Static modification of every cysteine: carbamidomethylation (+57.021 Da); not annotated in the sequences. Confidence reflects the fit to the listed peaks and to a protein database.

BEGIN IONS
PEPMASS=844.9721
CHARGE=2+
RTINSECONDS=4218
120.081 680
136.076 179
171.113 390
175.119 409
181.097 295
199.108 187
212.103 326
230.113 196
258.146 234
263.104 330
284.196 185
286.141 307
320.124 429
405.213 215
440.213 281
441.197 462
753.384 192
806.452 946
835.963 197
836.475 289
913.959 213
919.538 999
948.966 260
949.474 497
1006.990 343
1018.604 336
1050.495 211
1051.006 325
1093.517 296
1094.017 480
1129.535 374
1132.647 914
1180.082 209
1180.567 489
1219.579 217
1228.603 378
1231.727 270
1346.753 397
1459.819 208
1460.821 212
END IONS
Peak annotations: F immonium = 120.081; internal LG = 171.113; y1 = 175.119; b2-H2O = 212.103; b2 = 230.113; b4-H2O = 440.213; b4-NH3 = 441.197; b7-NH3 = 753.384; y7 = 806.452; precursor-H2O 2+ = 835.963; y8 = 919.538; y9 = 1018.604; y10 = 1132.647; y11 = 1231.727; y12 = 1346.753; y13 = 1459.819; y13 13C = 1460.821
Sequence: QTIDVNVLGTFNVIR
Reliability: 99%
Other possibilities: -
Modified residues: none
Chemical formula: C75H125N21O23
Theoretical neutral mass: 1687.9257 Da
Explained intensity: 52%
Cleavages seen: 8 of 14

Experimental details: Protein cleavage by trypsin. The technique used to fragment the peptides was HCD.